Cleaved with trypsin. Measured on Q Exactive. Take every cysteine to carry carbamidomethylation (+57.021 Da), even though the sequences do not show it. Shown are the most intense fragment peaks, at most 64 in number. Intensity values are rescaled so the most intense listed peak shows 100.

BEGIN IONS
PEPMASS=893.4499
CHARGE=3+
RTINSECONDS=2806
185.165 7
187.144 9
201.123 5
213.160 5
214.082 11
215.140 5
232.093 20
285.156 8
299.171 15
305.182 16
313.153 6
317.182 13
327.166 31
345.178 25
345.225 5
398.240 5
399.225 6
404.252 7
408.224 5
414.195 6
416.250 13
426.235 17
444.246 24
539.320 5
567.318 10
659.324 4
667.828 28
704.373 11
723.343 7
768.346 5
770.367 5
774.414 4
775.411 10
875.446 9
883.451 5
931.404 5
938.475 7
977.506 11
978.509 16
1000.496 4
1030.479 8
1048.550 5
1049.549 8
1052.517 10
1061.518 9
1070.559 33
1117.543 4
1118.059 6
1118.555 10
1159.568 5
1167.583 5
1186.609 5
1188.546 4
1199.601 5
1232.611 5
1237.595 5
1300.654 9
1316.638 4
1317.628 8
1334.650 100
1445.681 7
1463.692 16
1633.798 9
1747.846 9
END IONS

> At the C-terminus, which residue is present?
K (lysine).

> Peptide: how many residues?
It contains 26 residues.

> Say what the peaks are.
y3 305.182, y4 404.252, y5 567.318, y6 704.373, y7 775.411, y8 938.475, y9 1052.517, y11 1237.595, y12 1334.650, y12++ 667.828, y13 1463.692, y15 1633.798, y16 1747.846, y20++ 1061.518, y21++ 1118.059, y22++ 1167.583, b3 232.093, b4 345.178, b5 444.246, y2-NH3 201.123, y12-H2O 1316.638, y12-NH3 1317.628, y13-H2O 1445.681, y13-H2O++ 723.343, b3-H2O 214.082, b4-H2O 327.166, b5-H2O 426.235, b6-H2O 539.320, a4 317.182, a5 416.250, int(IV-CO) 185.165, int(IT-CO) 187.144, int(IV) 213.160, int(IT) 215.140, int(NGL) 285.156, int(NGLE) 414.195, y21++ isotope 1118.555

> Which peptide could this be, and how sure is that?
SGSIVITSSVNGLEPGQNYAHYVSAK (confidence 99%)